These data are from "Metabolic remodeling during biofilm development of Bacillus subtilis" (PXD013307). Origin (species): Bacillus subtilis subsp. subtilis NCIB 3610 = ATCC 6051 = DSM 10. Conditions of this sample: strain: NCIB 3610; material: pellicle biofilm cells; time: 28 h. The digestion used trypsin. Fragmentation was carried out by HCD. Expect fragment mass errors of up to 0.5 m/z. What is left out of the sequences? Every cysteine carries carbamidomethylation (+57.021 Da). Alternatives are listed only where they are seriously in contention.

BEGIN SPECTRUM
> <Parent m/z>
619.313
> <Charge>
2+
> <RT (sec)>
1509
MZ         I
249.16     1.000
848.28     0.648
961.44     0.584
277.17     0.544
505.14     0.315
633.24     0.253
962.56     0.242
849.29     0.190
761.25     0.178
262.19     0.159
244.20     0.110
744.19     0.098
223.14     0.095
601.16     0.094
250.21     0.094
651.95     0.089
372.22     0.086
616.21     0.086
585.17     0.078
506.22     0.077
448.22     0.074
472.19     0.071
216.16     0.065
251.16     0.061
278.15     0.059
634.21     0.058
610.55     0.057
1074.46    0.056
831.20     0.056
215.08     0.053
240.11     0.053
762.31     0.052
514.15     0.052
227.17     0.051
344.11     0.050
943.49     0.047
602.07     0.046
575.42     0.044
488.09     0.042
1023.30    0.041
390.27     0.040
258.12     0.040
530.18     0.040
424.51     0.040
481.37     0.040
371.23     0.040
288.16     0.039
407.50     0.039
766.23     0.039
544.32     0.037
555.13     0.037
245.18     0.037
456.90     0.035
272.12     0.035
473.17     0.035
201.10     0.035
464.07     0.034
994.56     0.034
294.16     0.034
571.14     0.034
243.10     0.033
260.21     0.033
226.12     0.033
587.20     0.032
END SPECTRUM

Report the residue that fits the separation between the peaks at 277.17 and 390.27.
The separation is 113.10, consistent with leucine or isoleucine (L/I) at residue mass 113.08.

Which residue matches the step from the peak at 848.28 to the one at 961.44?
A residue mass of 113.08, that of leucine or isoleucine (L/I), matches the observed gap of 113.16.

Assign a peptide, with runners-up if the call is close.
1) YLLSQQGGESR	firm

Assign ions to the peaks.
262.19 y2, 448.22 y4, 505.14 y5, 633.24 y6, 761.25 y7, 848.28 y8, 961.44 y9, 1074.46 y10, 277.17 b2, 390.27 b3, 488.09 y5-NH3, 616.21 y6-NH3, 744.19 y7-NH3, 943.49 y9-H2O, 372.22 b3-H2O, 587.20 b5-H2O, 249.16 a2, 244.20 y2-H2O or y5-H2O++, 506.22 y5 isotope, 634.21 y6 isotope, 762.31 y7 isotope, 849.29 y8 isotope, 962.56 y9 isotope

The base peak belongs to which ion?
Assignment for m/z 249.16: a2, i.e. the first 2 residues (YL), charge 1+, minus CO.